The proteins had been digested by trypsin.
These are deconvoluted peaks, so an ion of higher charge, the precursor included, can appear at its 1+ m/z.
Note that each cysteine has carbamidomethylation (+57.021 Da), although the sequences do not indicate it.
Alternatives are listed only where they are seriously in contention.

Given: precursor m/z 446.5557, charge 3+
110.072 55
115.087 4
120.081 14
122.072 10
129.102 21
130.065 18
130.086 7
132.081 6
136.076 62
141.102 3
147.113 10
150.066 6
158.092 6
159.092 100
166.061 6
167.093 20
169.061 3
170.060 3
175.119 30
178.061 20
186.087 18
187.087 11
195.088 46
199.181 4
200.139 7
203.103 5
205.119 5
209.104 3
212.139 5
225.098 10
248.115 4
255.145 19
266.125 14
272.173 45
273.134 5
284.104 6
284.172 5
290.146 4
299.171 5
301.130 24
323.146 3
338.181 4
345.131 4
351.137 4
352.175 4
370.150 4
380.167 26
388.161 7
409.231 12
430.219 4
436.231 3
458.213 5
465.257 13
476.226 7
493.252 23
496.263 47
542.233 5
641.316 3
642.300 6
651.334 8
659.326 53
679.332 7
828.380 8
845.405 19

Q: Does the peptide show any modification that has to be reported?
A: No, none to report.

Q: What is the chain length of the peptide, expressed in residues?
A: 11 residues long.

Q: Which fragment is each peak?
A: 175.119 -> y1+; 272.173 -> y2+; 409.231 -> y3+; 205.119 -> y3++; 496.263 -> y4+; 659.326 -> y5+; 845.405 -> y6+; 195.088 -> b2+; 266.125 -> b3+; 380.167 -> b4+; 493.252 -> b5+; 679.332 -> b6+; 158.092 -> y1-NH3+; 255.145 -> y2-NH3+; 641.316 -> y5-H2O+; 642.300 -> y5-NH3+; 828.380 -> y6-NH3+; 248.115 -> b3-H2O+; 476.226 -> b5-NH3+; 167.093 -> a2+; 352.175 -> a4+; 465.257 -> a5+; 651.334 -> a6+; 186.087 -> internal AN; 209.104 -> internal HA; 225.098 -> internal SH; 299.171 -> internal ANI; 323.146 -> internal HAN; 370.150 -> internal YSH-H2O; 388.161 -> internal YSH; 436.231 -> internal HANI; 110.072 -> immonium H; 136.076 -> immonium Y; 159.092 -> immonium W

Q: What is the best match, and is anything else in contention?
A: {"GHANIWYSHPR": "almost certain, 99%"}

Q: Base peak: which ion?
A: The annotation at m/z 159.092 is immonium W, which stands for the immonium ion of tryptophan.